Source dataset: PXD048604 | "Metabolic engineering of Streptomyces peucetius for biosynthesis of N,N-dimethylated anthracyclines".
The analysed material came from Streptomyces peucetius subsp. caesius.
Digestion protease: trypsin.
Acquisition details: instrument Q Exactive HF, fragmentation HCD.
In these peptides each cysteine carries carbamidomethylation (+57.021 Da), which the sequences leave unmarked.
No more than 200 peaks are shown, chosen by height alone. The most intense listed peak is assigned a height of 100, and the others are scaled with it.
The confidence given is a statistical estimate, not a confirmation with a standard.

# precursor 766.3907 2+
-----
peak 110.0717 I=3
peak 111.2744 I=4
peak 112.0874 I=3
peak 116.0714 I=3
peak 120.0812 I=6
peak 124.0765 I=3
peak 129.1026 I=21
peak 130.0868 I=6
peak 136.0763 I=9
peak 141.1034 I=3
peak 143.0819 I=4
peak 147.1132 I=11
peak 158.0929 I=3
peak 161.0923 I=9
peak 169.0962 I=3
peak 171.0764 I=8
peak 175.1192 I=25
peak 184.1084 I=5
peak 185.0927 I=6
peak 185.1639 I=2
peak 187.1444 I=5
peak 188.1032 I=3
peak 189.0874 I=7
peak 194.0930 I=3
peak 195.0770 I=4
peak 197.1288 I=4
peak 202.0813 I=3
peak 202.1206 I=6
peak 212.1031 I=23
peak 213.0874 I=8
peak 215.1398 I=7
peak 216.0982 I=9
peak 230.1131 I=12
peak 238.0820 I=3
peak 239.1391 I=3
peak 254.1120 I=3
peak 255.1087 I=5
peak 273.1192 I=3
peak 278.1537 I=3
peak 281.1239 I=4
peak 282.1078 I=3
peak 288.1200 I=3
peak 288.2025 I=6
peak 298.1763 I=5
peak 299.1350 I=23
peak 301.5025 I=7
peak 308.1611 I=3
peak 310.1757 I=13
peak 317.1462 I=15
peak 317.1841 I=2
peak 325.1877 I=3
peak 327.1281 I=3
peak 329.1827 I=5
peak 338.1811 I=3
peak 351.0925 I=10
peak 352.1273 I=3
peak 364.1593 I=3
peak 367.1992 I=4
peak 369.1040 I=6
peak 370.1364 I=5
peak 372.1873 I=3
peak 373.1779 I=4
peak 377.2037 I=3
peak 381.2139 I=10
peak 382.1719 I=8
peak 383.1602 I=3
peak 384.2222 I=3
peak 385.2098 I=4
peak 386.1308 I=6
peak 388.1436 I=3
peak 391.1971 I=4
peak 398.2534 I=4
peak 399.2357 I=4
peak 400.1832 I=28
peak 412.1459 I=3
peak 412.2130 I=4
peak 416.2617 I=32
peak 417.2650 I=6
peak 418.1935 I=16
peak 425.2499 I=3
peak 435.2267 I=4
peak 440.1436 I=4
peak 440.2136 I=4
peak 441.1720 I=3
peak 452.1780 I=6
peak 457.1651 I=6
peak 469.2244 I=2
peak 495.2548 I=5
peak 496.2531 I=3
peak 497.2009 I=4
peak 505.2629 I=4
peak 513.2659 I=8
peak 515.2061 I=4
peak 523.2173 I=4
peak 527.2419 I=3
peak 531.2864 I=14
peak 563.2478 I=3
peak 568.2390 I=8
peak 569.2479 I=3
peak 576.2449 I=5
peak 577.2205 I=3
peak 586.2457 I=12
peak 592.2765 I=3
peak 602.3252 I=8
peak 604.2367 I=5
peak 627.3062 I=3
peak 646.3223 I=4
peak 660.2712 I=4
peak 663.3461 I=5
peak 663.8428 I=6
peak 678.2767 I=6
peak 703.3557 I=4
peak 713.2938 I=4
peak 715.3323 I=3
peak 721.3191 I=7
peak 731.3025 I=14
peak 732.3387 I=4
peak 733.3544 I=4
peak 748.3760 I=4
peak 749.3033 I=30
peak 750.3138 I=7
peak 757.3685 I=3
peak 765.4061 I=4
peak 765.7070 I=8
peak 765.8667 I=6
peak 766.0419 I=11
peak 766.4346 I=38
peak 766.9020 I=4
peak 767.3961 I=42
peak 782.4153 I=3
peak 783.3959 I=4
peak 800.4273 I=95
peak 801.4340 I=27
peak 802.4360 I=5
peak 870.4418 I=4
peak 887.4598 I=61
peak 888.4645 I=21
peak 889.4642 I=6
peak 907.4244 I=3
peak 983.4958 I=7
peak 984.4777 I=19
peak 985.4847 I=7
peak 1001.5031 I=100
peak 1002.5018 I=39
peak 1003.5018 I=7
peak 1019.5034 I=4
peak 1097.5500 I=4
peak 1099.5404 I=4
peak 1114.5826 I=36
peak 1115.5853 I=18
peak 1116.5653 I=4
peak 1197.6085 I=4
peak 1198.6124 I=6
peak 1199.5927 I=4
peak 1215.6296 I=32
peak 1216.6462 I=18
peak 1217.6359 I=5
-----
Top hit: TSQTLNSPTADQIR
How sure: confident, 99%
Other contenders: n/a
Calculated mass: 1530.7638 Da; Error: +2.0 ppm; Bonds covered: 9 of 13; Source protein: Adenosine deaminase (add, A0ABY6IAL5); Location: 2-15; Neutral mass: 1530.767 Da; Stretches of unproven order: T1-S2, L5-N6, P8-T9, A10-D11
Labelled peaks: 112.0874 R-NH3 immonium | 158.0929 y1-NH3 | 161.0923 a2 | 171.0764 b2-H2O | 175.1192 y1 | 185.0927 SP internal | 187.1444 TL-CO internal | 188.1032 SQ-CO internal | 189.0874 b2 | 197.1288 TL-H2O internal | 202.0813 NS internal | 202.1206 QT-CO internal | 212.1031 QT-H2O internal | 215.1398 TL internal | 216.0982 SQ internal | 230.1131 QT internal | 288.1200 TAD internal | 288.2025 y2 | 299.1350 b3-H2O | 317.1462 b3 | 329.1827 TLN internal | 398.2534 y3-H2O | 399.2357 y3-NH3 | 400.1832 b4-H2O | 416.2617 y3 | 417.2650 y3+i | 418.1935 b4 | 435.2267 y8-H2O^2 | 513.2659 b5-H2O | 602.3252 y5 | 627.3062 b6-H2O | 663.3461 y12-H2O^2 | 663.8428 y12-NH3^2 | 715.3323 b7-NH3 | 782.4153 y7-H2O | 783.3959 y7-NH3 | 800.4273 y7 | 801.4340 y7+i | 802.4360 y7+2i | 887.4598 y8 | 888.4645 y8+i | 889.4642 y8+2i | 1097.5500 y10-NH3 | 1114.5826 y10 | 1115.5853 y10+i | 1198.6124 y11-NH3 | 1215.6296 y11